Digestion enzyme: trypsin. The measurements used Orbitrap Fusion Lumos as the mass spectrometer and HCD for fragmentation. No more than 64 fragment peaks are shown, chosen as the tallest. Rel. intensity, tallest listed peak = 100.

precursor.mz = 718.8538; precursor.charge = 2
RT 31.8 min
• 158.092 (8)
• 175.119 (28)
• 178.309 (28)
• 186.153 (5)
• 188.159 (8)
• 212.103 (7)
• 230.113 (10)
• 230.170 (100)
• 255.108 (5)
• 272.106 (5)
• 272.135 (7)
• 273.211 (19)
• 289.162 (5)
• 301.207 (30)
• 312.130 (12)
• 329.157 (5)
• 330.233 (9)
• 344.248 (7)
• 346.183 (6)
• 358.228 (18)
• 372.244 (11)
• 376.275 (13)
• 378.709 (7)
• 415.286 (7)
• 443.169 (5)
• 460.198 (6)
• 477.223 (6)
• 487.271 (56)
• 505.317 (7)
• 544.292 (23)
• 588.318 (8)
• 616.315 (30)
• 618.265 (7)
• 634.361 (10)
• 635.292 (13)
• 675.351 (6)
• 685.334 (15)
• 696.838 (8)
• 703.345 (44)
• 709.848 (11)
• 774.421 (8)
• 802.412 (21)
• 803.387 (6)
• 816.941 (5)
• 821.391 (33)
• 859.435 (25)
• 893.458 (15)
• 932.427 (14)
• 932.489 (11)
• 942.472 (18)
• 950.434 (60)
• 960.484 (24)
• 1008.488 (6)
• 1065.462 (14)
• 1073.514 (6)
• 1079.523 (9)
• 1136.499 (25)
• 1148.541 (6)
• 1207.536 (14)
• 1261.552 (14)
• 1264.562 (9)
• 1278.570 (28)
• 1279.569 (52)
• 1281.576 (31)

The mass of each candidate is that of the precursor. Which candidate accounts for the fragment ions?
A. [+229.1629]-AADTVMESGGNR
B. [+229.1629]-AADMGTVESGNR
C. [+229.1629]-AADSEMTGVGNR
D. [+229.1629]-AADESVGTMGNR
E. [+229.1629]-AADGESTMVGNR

Option D. Counting the matched b and y ions gives 11 for A, 10 for B, 11 for C, 18 for D and 11 for E.

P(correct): 99%
Interpreted peaks:
y1 175.119
y2 289.162
y3 346.183
y4 477.223
y6 635.292
y8 821.391
y9 950.434
y10 1065.462
y11 1136.499
b1 301.207
b2 372.244
b3 487.271
b4 616.315
b5 703.345
b6 802.412
b7 859.435
b8 960.484
b10 1148.541
y1-NH3 158.092
y2-NH3 272.135
y3-NH3 329.157
y4-NH3 460.198
y6-NH3 618.265
y8-H2O 803.387
y9-H2O 932.427
b5-H2O 685.334
b8-H2O 942.472
b9-H2O 1073.514
a1 273.211
a2 344.248
a4 588.318
a5 675.351
a6 774.421
a8 932.489
p-H2O^2 709.848
cleaved tag 230.170